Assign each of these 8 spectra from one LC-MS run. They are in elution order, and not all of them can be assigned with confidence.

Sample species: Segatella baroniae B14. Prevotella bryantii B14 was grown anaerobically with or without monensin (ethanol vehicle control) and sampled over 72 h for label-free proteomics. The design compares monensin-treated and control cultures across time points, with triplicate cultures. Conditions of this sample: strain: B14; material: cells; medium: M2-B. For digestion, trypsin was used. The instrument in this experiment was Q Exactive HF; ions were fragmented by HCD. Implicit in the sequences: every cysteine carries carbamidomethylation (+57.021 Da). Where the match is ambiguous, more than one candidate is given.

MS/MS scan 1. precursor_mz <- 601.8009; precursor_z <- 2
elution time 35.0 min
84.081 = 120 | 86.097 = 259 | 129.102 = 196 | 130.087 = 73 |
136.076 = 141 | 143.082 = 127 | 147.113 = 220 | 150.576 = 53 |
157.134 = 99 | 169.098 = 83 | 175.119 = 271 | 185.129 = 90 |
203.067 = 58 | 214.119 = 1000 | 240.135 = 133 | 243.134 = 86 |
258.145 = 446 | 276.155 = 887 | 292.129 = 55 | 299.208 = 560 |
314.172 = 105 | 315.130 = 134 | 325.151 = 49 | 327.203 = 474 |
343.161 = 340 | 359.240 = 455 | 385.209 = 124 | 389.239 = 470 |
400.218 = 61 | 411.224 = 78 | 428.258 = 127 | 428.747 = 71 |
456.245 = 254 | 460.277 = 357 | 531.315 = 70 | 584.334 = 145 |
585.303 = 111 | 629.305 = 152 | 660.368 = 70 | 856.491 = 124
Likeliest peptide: SDGSPVANTNIK
Estimated probability: 75%
Precursor neutral mass: 1201.587 Da
Fragment matches: 147.113 (y1 +K), 660.368 (y6), 856.491 (y8 +PV), 428.747 (y8(2+)), 203.067 (b2 +SD), 129.102 (y1-H2O), 130.087 (y1-NH3), 84.081 (immonium K-NH3), 86.097 (immonium L/I)

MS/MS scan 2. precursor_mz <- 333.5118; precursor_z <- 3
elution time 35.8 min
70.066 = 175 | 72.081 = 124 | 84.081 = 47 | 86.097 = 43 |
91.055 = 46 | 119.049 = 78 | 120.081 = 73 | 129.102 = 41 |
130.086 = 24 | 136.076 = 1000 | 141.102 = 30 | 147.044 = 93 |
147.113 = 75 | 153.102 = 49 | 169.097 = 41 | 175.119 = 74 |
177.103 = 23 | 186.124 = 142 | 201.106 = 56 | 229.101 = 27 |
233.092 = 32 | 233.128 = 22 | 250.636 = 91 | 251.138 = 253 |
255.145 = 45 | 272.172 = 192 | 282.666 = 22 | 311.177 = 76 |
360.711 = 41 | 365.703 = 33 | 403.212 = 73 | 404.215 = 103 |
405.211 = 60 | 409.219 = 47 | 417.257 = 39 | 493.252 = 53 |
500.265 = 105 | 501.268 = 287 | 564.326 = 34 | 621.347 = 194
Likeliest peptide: YNVGFNRK as its M+1 isotope
Estimated probability: 98%
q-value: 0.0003
From protein: Porin (PBR_0518, D8DYZ0)
Precursor neutral mass: 997.514 Da (M+1 peak)
Fragment matches: 147.113 (y1 +K), 417.257 (y3 +NR), 564.326 (y4 +F), 282.666 (y4(2+)), 621.347 (y5 +G), 311.177 (y5(2+)), 360.711 (y6(2+) +V), 129.102 (y1-H2O), 130.086 (y1-NH3), 409.219 (y7-NH3(2+)), 72.081 (immonium V), 84.081 (immonium K-NH3), 120.081 (immonium F), 136.076 (immonium Y)

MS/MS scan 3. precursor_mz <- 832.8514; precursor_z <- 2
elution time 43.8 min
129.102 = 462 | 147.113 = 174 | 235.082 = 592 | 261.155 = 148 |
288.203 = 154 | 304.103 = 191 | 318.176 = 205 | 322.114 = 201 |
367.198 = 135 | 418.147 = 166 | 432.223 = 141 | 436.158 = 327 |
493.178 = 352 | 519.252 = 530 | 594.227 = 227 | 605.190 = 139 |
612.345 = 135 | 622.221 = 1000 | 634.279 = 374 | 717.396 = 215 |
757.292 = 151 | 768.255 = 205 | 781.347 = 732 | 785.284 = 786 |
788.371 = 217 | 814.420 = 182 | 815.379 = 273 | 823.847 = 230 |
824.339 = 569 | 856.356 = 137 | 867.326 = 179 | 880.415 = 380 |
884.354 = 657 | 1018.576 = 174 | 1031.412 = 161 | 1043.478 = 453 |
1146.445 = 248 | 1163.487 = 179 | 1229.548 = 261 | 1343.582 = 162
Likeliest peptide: HN[Ammonia-loss]SNGEYVFDSNGNK
Estimated probability: 75%
Precursor neutral mass: 1663.688 Da
Fragment matches: 147.113 (y1 +K), 261.155 (y2 +N), 318.176 (y3 +G), 432.223 (y4 +N), 519.252 (y5 +S), 634.279 (y6 +D), 781.347 (y7 +F), 880.415 (y8 +V), 1043.478 (y9 +Y), 1229.548 (y11 +GE), 1343.582 (y12 +N), 235.082 (b2 +HN[Ammonia-loss]), 322.114 (b3 +S), 436.158 (b4 +N), 493.178 (b5 +G), 622.221 (b6 +E), 785.284 (b7 +Y), 884.354 (b8 +V), 1031.412 (b9 +F), 1146.445 (b10 +D), 129.102 (y1-H2O), 304.103 (b3-H2O), 418.147 (b4-H2O), 605.190 (b6-NH3), 768.255 (b7-NH3), 867.326 (b8-NH3), 594.227 (a6), 757.292 (a7), 856.356 (a8), 823.847 (precursor-H2O(2+)), 824.339 (precursor-NH3(2+))

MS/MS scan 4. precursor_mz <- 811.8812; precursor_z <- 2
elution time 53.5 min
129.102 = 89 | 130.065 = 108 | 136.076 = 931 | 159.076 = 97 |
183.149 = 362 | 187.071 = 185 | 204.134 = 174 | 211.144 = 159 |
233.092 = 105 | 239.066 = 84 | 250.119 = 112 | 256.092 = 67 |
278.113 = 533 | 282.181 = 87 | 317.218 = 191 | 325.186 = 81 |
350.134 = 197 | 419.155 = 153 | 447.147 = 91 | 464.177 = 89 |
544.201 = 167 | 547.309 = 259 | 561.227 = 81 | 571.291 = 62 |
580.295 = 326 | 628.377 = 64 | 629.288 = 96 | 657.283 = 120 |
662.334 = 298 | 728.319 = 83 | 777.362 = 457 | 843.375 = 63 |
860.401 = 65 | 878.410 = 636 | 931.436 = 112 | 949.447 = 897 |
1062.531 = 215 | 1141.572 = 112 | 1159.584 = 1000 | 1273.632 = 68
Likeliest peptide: GEYNPIATN[Deamidated]DTELGK
Estimated probability: 99%
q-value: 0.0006
From protein: OmpA family protein (PBR_0350, D8DY01)
Precursor neutral mass: 1621.748 Da
Fragment matches: 204.134 (y2 +GK), 317.218 (y3 +L), 547.309 (y5 +TE), 662.334 (y6 +D), 777.362 (y7 +N[Deamidated]), 878.410 (y8 +T), 949.447 (y9 +A), 1062.531 (y10 +I), 1159.584 (y11 +P), 580.295 (y11(2+)), 1273.632 (y12 +N), 187.071 (b2 +GE), 350.134 (b3 +Y), 464.177 (b4 +N), 561.227 (b5 +P), 129.102 (y1-H2O), 860.401 (y8-H2O), 931.436 (y9-H2O), 1141.572 (y11-H2O), 571.291 (y11-H2O(2+)), 447.147 (b4-NH3), 544.201 (b5-NH3), 657.283 (b6-NH3), 728.319 (b7-NH3), 159.076 (a2), 183.149 (PI-CO internal), 211.144 (PI internal), 250.119 (YN-CO internal), 278.113 (YN internal), 282.181 (PIA internal), 325.186 (NPI internal), 136.076 (immonium Y)

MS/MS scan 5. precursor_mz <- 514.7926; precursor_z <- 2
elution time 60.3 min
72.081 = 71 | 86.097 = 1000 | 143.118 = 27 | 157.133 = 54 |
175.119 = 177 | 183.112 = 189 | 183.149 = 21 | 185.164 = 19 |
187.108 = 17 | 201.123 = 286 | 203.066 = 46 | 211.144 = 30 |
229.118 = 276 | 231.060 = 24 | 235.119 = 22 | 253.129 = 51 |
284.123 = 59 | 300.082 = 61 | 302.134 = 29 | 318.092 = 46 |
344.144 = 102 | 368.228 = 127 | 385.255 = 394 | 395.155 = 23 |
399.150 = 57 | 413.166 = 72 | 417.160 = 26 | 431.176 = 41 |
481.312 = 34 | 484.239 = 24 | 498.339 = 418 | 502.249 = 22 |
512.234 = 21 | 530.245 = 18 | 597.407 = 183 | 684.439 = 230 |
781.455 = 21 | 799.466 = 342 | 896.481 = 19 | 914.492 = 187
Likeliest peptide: LDDSVLPLR as its M+1 isotope
Estimated probability: 99%
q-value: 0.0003
From protein: Peptidase family M49 (PBR_0117, D8DXT4)
Precursor neutral mass: 1027.571 Da (M+1 peak)
Fragment matches: 175.119 (y1 +R), 385.255 (y3 +PL), 498.339 (y4 +L), 597.407 (y5 +V), 684.439 (y6 +S), 799.466 (y7 +D), 914.492 (y8 +D), 229.118 (b2 +LD), 344.144 (b3 +D), 431.176 (b4 +S), 530.245 (b5 +V), 368.228 (y3-NH3), 481.312 (y4-NH3), 781.455 (y7-H2O), 896.481 (y8-H2O), 413.166 (b4-H2O), 512.234 (b5-H2O), 201.123 (a2), 502.249 (a5), 183.149 (LP-CO internal), 187.108 (SV internal), 203.066 (DS internal), 211.144 (LP internal), 231.060 (DD internal), 284.123 (DSV-H2O internal), 300.082 (DDS-H2O internal), 302.134 (DSV internal), 318.092 (DDS internal), 417.160 (DDSV internal), 72.081 (immonium V), 86.097 (immonium L/I)

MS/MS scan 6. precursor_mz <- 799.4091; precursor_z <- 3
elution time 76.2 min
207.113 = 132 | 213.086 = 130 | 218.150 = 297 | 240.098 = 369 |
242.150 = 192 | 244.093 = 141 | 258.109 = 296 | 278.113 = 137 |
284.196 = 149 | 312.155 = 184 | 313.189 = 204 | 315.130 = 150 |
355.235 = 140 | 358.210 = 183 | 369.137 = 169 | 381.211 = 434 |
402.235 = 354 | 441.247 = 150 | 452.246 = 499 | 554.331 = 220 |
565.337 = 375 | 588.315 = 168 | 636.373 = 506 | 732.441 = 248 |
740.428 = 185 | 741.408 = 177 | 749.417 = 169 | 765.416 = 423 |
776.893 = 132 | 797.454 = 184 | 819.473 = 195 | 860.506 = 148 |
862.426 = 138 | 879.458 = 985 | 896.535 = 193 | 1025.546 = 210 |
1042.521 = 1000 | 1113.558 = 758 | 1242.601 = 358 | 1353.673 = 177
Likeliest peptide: LGIAAQSVGVEQEAYNEALAYAK as its M+1 isotope
Estimated probability: 99%
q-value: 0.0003
From protein: Acyl-CoA dehydrogenase family protein (acd, D8DYC7)
Precursor neutral mass: 2395.205 Da (M+1 peak)
Fragment matches: 218.150 (y2 +AK), 381.211 (y3 +Y), 452.246 (y4 +A), 565.337 (y5 +L), 636.373 (y6 +A), 765.416 (y7 +E), 879.458 (y8 +N), 1042.521 (y9 +Y), 1113.558 (y10 +A), 1242.601 (y11 +E), 284.196 (b3 +LGI), 355.235 (b4 +A), 554.331 (b6 +AQ), 740.428 (b8 +SV), 797.454 (b9 +G), 862.426 (y8-NH3), 240.098 (EQ-H2O internal), 242.150 (GIA internal), 244.093 (NE internal), 258.109 (EQ internal), 278.113 (YN internal), 313.189 (GIAA internal), 315.130 (NEA internal)

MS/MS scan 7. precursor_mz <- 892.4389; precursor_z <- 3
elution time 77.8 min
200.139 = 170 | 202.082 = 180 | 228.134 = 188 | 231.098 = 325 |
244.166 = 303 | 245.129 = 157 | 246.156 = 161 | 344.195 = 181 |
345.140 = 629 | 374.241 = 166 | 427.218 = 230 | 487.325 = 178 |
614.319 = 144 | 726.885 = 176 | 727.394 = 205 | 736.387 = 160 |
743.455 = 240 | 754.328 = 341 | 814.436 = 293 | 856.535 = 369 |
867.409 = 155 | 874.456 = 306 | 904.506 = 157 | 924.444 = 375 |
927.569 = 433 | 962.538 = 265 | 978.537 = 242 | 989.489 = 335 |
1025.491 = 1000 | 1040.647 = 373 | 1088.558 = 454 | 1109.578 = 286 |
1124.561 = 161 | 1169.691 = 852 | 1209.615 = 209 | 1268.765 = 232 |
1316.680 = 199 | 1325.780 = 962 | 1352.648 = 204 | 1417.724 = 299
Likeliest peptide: EDILDANNQPVINNVTGLAEEYSR as its M+1 isotope
Estimated probability: 85%
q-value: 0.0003
From protein: Outer membrane protein beta-barrel domain-containing protein (PBR_2225, D8DWZ7)
Precursor neutral mass: 2674.295 Da (M+1 peak)
Fragment matches: 924.444 (y8), 1025.491 (y9 +T), 1124.561 (y10 +V), 1352.648 (y12 +NN)

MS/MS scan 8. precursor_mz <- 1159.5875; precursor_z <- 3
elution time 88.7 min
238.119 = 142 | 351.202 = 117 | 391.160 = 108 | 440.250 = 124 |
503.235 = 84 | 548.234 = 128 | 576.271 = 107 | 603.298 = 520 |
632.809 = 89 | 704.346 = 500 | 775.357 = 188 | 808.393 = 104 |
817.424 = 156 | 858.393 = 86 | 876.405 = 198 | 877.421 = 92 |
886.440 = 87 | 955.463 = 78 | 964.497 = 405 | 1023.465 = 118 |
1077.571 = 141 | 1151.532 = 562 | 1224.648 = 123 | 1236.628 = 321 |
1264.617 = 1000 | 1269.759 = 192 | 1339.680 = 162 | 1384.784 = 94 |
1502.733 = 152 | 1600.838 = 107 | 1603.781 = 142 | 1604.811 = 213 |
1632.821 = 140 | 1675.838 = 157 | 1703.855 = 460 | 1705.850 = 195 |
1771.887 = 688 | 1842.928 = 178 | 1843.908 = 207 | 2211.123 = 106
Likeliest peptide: SRSDSEITFQIPASIAPATYDFIFITPEETK as its M+2 isotope
Estimated probability: 99%
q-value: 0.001
From protein: Putative polygalacturonase (PBR_0366, D8DY17)
Precursor neutral mass: 3475.741 Da (M+2 peak)
Fragment matches: 603.298 (y5), 704.346 (y6 +T), 817.424 (y7 +I), 964.497 (y8 +F), 1077.571 (y9 +I), 1224.648 (y10 +F), 1339.680 (y11 +D), 1502.733 (y12 +Y), 1603.781 (y13 +T), 1771.887 (y15 +PA), 886.440 (y15(2+)), 1842.928 (y16 +A), 2211.123 (y20), 775.357 (b7), 876.405 (b8 +T), 1023.465 (b9 +F), 1151.532 (b10 +Q), 576.271 (b10(2+)), 1264.617 (b11 +I), 632.809 (b11(2+)), 1632.821 (b15), 1703.855 (b16 +A), 858.393 (b8-H2O), 503.235 (b9-H2O(2+)), 808.393 (b15-NH3(2+)), 1236.628 (a11), 440.250 (PASIA internal), 548.234 (PATYD internal)